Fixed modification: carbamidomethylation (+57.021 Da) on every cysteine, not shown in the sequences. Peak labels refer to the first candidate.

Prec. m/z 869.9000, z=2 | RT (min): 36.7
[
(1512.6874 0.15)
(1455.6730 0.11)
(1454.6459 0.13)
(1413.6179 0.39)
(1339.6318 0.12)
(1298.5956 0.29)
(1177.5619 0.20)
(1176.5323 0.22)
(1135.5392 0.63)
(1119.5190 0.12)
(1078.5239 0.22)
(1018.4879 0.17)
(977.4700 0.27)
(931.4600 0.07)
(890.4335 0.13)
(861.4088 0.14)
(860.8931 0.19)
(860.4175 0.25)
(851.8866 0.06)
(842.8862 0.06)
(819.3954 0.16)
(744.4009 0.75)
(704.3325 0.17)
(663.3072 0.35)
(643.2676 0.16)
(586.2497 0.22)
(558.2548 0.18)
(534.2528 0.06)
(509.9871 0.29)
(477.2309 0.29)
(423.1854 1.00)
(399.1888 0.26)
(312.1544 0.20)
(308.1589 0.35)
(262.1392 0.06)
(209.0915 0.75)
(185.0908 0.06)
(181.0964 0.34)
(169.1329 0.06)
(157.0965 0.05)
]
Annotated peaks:
- internal GV, 157.0965
- b2-H2O, 209.0915
- y2, 262.1392
- b3-H2O, 308.1589
- internal PVD, 312.1544
- b4-H2O, 423.1854
- y4, 477.2309
- b5-H2O, 586.2497
- b6-H2O, 643.2676
- y5, 663.3072
- y7, 819.3954
- precursor-H2O++, 860.8931
- y8, 890.4335
- y9, 977.4700
- y10, 1078.5239
- y11, 1135.5392
- y12, 1298.5956
- y13, 1413.6179
- y14, 1512.6874
Top hit: (+42.01)-SPVDYGTSAGVWSQDK - 99%
Modified residues: acetylation on the N-terminus
Molecular formula: C76H111N19O28
Calculated monoisotopic mass: 1737.7846 Da
Matched intensity: 61%
Measured neutral mass: 1737.785 Da
Residues the ladder does not order: S1-P2, G10-V11, S13-Q14, D15-K16

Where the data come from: The sample comes from Homo sapiens. For digestion, trypsin was used. Fragmentation was carried out by HCD.